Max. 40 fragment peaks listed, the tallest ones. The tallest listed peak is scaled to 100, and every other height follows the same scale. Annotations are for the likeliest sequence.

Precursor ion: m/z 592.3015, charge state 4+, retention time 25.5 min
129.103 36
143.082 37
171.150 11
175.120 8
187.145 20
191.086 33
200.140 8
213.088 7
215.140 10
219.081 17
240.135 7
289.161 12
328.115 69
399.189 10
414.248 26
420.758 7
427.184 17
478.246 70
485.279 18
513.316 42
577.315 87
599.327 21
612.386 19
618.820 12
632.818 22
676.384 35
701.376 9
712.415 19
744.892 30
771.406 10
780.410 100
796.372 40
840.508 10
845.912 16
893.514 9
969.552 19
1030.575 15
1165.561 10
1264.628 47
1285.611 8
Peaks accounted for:
- 175.120: y(1) +R
- 478.246: y(4) +GM(+15.99)V
- 577.315: y(5) +V
- 289.161: y(5)++
- 676.384: y(6) +V
- 200.140: b(2) +AK
- 1165.561: b(10)
- 1264.628: b(11) +V
- 632.818: b(11)++
- 796.372: b(14)++ +PDD
- 845.912: b(15)++ +V
- 414.248: y(4)-CH4SO
- 513.316: y(5)-CH4SO
- 612.386: y(6)-CH4SO
- 328.115: internal-PDD
- 427.184: internal-VPDD
Possible sequences:
#1 AKEYMDKGELVPDDVVVGM(+15.99)VR, fairly confident
Formula: C102H168N26O34S2; Precursor mass error: +4.7 ppm; Explained intensity: 53%; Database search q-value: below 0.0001; Measured neutral mass: 2365.177 Da; Residues whose order the peaks leave open: A1-K2, E3-L10, P12-D14, G18-V20

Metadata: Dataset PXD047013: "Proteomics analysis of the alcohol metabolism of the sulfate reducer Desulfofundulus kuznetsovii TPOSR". The biological source of the sample is Desulfofundulus sp. TPOSR. Sample details: strain: TPOSR (DSM 110707); genome: GCF_011393055.1; material: cells; treatment: lactate (20 mM) as electron donor; time: mid-exponential phase. The protease used was trypsin. Which instrument and fragmentation? Orbitrap Exploris 480 and HCD.